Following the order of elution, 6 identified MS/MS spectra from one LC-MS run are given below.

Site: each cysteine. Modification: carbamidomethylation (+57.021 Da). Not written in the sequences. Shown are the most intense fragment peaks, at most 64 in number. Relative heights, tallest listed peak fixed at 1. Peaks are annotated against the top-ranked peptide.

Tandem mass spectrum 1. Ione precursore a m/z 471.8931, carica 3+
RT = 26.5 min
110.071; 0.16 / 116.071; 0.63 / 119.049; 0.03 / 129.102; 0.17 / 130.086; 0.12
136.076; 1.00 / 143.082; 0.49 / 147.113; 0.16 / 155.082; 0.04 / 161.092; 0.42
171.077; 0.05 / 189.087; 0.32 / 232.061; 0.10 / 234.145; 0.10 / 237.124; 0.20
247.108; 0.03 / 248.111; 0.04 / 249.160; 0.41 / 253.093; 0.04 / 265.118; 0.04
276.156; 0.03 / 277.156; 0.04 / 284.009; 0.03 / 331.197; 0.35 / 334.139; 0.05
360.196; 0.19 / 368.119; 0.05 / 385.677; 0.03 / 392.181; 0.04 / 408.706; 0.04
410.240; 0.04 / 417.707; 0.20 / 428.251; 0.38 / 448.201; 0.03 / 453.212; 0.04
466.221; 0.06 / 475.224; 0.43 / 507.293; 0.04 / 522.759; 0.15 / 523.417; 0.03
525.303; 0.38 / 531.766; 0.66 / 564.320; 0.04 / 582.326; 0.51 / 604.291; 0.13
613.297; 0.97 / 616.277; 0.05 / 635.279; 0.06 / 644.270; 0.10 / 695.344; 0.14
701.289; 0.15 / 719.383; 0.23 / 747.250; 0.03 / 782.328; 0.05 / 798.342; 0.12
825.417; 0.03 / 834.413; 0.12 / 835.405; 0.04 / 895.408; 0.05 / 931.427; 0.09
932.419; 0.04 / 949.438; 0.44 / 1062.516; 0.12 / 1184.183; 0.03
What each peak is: y1 = 147.11; y2 = 234.15; y3 = 331.20; y4 = 428.25; y5 = 525.30; y6 = 582.33; y7 = 719.38; y7++ = 360.20; y8 = 834.41; y8++ = 417.71; y9 = 949.44; y9++ = 475.22; y10 = 1062.52; y10++ = 531.77; y11++ = 613.30; b2 = 189.09; y1-H2O = 129.10; y1-NH3 = 130.09; y4-H2O = 410.24; y5-H2O = 507.29; y6-H2O = 564.32; y8-H2O++ = 408.71; y9-H2O = 931.43; y9-NH3 = 932.42; y10-H2O++ = 522.76; y11-H2O++ = 604.29; b2-H2O = 171.08; b3-H2O = 334.14; a2 = 161.09; p-NH3+++ = 466.22; int(GP) = 155.08; int(TY-CO) = 237.12; int(TY-H2O) = 247.11; int(YL-CO) = 249.16; int(DH) = 253.09; int(TY) = 265.12; int(YL) = 277.16; int(DDH) = 368.12; int(YLD) = 392.18; imm(H) = 110.07; imm(Y) = 136.08
Proposed peptide: STYLDDHGPPPSK
Certainty: firm
Close rivals: none found

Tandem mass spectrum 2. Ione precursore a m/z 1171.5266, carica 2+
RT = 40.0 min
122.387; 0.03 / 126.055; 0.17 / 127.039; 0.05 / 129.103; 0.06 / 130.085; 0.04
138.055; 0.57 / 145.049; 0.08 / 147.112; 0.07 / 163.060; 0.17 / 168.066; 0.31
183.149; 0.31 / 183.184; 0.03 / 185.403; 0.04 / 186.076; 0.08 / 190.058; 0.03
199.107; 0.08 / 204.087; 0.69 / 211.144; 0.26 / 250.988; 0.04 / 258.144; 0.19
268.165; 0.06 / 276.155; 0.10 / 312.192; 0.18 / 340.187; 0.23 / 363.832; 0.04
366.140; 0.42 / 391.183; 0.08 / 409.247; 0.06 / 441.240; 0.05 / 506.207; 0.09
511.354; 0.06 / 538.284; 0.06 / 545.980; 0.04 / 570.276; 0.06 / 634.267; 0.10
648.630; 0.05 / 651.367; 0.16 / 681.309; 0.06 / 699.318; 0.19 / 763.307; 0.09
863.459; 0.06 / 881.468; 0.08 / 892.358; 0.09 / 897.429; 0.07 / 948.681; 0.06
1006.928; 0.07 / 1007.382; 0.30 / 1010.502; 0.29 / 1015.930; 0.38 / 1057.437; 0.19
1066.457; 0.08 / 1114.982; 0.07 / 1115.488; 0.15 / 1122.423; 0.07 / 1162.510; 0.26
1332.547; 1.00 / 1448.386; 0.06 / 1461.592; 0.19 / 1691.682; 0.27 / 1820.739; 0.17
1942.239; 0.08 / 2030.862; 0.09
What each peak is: y1 = 147.11; y2 = 276.16; y3 = 391.18; y4 = 506.21; y5 = 634.27; y6 = 763.31; y7 = 892.36; y8 = 1007.38; y9 = 1122.42; y11 = 1332.55; y12 = 1461.59; y14 = 1691.68; y15 = 1820.74; y17 = 2030.86; y17++ = 1015.93; y18++ = 1066.46; y19++ = 1114.98; b2 = 211.14; b3 = 312.19; b4 = 409.25; b6 = 651.37; b8 = 881.47; b9 = 1010.50; y1-H2O = 129.10; y1-NH3 = 130.09; y2-H2O = 258.14; y17-H2O++ = 1006.93; y18-H2O++ = 1057.44; b8-H2O = 863.46; a2 = 183.15; p-H2O++ = 1162.51; int(PT) = 199.11; int(PLE) = 340.19; int(PLETE) = 570.28; int(PLETEE) = 699.32; y19++ isotope = 1115.49
Proposed peptide: IPTPLETEEPIDDEEQDDEK
Certainty: firm
Close rivals: none found

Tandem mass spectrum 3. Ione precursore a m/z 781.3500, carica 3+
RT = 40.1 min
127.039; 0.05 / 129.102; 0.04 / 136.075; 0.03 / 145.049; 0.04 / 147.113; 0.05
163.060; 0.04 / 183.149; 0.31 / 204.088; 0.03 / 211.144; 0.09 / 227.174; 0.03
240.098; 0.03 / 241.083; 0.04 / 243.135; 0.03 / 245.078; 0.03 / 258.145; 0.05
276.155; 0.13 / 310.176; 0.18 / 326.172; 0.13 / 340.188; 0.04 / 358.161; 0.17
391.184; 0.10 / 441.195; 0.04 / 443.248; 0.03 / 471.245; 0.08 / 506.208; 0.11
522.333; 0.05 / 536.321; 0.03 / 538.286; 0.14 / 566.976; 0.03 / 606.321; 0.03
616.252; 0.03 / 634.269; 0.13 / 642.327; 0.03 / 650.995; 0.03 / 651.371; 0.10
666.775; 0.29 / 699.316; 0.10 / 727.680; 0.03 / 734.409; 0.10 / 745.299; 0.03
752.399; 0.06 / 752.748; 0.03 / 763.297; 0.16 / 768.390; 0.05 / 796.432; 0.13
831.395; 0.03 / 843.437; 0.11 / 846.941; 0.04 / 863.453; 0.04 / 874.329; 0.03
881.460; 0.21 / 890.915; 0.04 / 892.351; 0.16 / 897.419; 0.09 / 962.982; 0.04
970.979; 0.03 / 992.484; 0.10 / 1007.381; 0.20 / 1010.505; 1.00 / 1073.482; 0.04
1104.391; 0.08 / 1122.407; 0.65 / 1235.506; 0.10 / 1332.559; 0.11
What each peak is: y1 = 147.11; y2 = 276.16; y3 = 391.18; y4 = 506.21; y5 = 634.27; y7 = 892.35; y8 = 1007.38; y9 = 1122.41; y11++ = 666.78; b2 = 211.14; b5 = 522.33; b6 = 651.37; b8 = 881.46; b9 = 1010.51; y1-H2O = 129.10; y2-H2O = 258.15; y5-H2O = 616.25; y6-H2O = 745.30; y9-H2O = 1104.39; b7-H2O = 734.41; b8-H2O = 863.45; a2 = 183.15; int(LE) = 243.14; int(DE) = 245.08; int(PID) = 326.17; int(PLE) = 340.19; int(PIDD) = 441.20; int(PTPLE) = 538.29; int(PLETEE) = 699.32
Proposed peptide: IPTPLETEEPIDDEEQDDEK
Certainty: firm
Close rivals: none found

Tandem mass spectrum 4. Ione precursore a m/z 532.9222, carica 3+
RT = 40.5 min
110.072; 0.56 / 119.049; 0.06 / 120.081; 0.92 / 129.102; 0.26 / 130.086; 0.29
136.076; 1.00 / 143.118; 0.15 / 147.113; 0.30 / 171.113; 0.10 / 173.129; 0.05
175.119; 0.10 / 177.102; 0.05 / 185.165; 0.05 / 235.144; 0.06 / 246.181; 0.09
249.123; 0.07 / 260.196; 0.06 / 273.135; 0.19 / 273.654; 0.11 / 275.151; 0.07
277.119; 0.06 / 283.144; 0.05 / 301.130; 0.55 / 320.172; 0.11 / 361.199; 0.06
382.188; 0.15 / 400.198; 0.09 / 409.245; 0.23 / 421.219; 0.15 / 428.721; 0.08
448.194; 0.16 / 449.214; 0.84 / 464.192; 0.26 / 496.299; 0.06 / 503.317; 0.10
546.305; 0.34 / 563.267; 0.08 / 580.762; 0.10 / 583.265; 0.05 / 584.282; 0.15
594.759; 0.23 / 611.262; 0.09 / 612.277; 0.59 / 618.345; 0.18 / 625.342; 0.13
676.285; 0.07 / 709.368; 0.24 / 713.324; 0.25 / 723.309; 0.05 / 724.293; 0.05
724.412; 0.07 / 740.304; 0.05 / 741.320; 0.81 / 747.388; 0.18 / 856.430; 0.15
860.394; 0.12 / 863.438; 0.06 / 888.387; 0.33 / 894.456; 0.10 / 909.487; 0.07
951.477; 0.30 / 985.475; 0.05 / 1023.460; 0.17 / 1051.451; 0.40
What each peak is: y1 = 147.11; y2 = 246.18; y3 = 409.25; y4 = 546.31; y4++ = 273.65; y5 = 709.37; y6 = 856.43; y6++ = 428.72; y7 = 985.48; b2 = 320.17; b3 = 449.21; b4 = 612.28; b5 = 741.32; b6 = 888.39; b7 = 1051.45; b8++ = 594.76; b9++ = 676.29; y1-H2O = 129.10; y1-NH3 = 130.09; b5-H2O = 723.31; b5-NH3 = 724.29; a3 = 421.22; a4 = 584.28; a5 = 713.32; a6 = 860.39; a7 = 1023.46; int(EF-CO) = 249.12; int(YH-CO) = 273.14; int(EF) = 277.12; int(YH) = 301.13; int(HYV) = 400.20; int(YHY) = 464.19; int(FYHY) = 611.26; imm(H) = 110.07; imm(F) = 120.08; imm(Y) = 136.08
Proposed peptide: RYEYEFYHYVK
Certainty: firm
Close rivals: none found

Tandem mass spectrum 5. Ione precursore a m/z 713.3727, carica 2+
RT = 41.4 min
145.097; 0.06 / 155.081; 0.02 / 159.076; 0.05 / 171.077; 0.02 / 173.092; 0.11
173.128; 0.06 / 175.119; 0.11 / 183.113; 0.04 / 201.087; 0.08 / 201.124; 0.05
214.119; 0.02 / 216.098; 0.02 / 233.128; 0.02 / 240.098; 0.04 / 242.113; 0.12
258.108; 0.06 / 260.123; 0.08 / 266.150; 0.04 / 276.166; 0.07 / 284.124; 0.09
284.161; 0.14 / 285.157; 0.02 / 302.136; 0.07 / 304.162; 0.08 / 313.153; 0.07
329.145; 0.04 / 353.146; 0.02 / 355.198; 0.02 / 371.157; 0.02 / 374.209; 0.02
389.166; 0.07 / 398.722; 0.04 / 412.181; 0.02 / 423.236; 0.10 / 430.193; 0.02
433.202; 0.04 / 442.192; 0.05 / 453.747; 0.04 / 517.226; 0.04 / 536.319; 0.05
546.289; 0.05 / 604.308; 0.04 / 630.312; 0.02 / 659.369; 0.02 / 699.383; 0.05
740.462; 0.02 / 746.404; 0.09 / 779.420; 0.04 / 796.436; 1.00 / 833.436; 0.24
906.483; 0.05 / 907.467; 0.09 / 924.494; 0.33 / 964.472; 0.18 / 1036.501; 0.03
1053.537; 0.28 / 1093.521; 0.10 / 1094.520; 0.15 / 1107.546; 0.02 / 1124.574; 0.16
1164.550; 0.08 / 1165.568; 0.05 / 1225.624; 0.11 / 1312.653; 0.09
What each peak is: y1 = 175.12; y2 = 276.17; y3 = 423.24; y4 = 536.32; y5 = 699.38; y6 = 796.44; y6++ = 398.72; y7 = 924.49; y8 = 1053.54; y9 = 1124.57; y10 = 1225.62; y11 = 1312.65; b2 = 201.12; b6 = 630.31; y7-H2O = 906.48; y7-NH3 = 907.47; y7-H2O++ = 453.75; y9-NH3 = 1107.55; y10-H2O++ = 604.31; b2-H2O = 183.11; b3-H2O = 284.16; b4-H2O = 355.20; a2 = 173.13; int(TA-CO) = 145.10; int(TA-H2O) = 155.08; int(TA) = 173.09; int(AE) = 201.09; int(EQ-H2O) = 240.10; int(STA-H2O) = 242.11; int(EQ) = 258.11; int(STA) = 260.12; int(TAE-H2O) = 284.12; int(TAE) = 302.14; int(AEQ) = 329.15; int(PYL) = 374.21; int(STAE) = 389.17; int(TAEQ) = 430.19
Proposed peptide: ISTAEQPYLFTR
Certainty: firm
Close rivals: none found

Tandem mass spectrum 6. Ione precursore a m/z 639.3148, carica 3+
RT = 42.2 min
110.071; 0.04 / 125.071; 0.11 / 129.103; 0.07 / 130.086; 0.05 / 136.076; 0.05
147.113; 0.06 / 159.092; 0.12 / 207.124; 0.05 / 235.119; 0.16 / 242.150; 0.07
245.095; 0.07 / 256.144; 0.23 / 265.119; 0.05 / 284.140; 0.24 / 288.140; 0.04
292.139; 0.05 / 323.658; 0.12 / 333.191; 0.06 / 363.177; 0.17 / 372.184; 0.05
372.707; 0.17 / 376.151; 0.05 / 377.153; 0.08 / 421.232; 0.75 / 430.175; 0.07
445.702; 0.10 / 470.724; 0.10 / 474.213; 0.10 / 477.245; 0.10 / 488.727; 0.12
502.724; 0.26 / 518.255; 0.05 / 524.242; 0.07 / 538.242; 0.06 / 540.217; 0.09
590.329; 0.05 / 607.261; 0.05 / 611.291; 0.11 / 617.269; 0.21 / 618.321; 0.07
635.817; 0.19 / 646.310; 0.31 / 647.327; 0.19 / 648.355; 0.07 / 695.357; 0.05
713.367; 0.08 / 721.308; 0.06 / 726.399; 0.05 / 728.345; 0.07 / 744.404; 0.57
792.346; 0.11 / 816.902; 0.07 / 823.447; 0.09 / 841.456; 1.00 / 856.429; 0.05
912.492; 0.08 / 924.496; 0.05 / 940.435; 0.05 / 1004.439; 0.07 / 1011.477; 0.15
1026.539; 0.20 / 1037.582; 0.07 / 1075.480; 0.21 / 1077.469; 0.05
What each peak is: y1 = 147.11; y2 = 333.19; y4 = 477.25; y5 = 590.33; y7 = 744.40; y7++ = 372.71; y8 = 841.46; y8++ = 421.23; y9 = 912.49; y11 = 1026.54; y13++ = 635.82; y17++ = 816.90; b2 = 284.14; b4 = 518.26; b5++ = 288.14; b6 = 646.31; b6++ = 323.66; b7++ = 372.18; b8++ = 445.70; b9++ = 474.21; b10 = 1004.44; b10++ = 502.72; b11 = 1075.48; b11++ = 538.24; y1-H2O = 129.10; y1-NH3 = 130.09; y7-H2O = 726.40; y8-H2O = 823.45; b3-H2O = 363.18; b11-CH4SO = 1011.48; a2 = 256.14; int(PH-CO) = 207.12; int(PH) = 235.12; int(PM(+15.99)) = 245.10; int(PHG) = 292.14; int(PM(+15.99)GGA) = 430.18; int(PHGAPM(+15.99)) = 607.26; imm(H) = 110.07; imm(W) = 159.09
Proposed peptide: PWPHGAPM(+15.99)GGAPPGLGSWK
Certainty: firm
Close rivals: none found

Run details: The sample was prepared from Homo sapiens. The data were collected using HCD fragmentation.